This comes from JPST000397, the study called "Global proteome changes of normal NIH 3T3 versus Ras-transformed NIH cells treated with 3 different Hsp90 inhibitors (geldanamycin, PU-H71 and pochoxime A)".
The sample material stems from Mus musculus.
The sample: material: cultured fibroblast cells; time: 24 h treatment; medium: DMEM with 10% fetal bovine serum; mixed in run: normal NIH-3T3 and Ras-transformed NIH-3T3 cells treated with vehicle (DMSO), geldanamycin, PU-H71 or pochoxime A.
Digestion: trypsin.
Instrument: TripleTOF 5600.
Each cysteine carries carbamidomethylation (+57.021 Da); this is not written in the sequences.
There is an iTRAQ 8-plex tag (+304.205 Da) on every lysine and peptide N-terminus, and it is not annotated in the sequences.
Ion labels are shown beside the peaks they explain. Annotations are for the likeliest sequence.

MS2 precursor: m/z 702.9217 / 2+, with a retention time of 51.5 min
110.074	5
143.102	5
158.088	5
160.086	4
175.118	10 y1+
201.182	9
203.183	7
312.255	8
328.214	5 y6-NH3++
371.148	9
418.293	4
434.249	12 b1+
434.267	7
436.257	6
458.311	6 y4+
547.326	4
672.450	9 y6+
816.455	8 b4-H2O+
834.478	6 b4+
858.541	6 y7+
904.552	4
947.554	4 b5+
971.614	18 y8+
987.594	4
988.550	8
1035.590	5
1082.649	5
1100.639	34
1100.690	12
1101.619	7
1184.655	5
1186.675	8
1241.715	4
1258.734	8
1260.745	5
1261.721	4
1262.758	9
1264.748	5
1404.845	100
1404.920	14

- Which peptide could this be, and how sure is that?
  ELWTILLGR, 99%

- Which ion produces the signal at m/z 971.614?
  You are looking at y8+ at m/z 971.614, which corresponds to the last 8 residues (LWTILLGR), charge 1+.

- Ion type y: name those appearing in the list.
  y1, y4, y6, y7 and y8.

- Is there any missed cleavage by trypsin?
  No missed cleavages.